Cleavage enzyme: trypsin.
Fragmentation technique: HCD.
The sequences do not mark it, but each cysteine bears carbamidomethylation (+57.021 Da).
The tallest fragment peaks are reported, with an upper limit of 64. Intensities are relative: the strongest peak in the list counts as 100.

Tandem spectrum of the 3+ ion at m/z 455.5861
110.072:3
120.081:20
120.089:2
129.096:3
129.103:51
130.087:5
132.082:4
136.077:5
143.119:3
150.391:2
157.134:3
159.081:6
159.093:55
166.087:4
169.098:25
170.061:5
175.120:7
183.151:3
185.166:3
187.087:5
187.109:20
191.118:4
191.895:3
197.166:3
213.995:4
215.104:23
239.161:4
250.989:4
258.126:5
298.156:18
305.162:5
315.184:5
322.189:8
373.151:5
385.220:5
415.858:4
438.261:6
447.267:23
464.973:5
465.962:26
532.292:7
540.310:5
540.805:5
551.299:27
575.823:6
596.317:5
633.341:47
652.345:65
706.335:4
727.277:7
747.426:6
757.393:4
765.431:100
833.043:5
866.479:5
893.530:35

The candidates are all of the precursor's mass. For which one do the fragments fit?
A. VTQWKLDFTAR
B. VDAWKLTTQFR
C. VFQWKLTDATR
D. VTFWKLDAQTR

B, i.e. VDAWKLTTQFR. Number of matched b and y ions: 2 for A, 11 for B, 2 for C and 2 for D.

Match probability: 99%
Interpreted peaks:
175.120 → y1+
322.189 → y2+
551.299 → y4+
652.345 → y5+
765.431 → y6+
893.530 → y7+
447.267 → y7++
540.310 → y8++
575.823 → y9++
633.341 → y10++
215.104 → b2+
305.162 → y2-NH3+
747.426 → y6-H2O+
438.261 → y7-H2O++
187.109 → a2+
258.126 → internal-AW
315.184 → internal-WK
373.151 → internal-DAW
120.081 → imm(F)
159.093 → imm(W)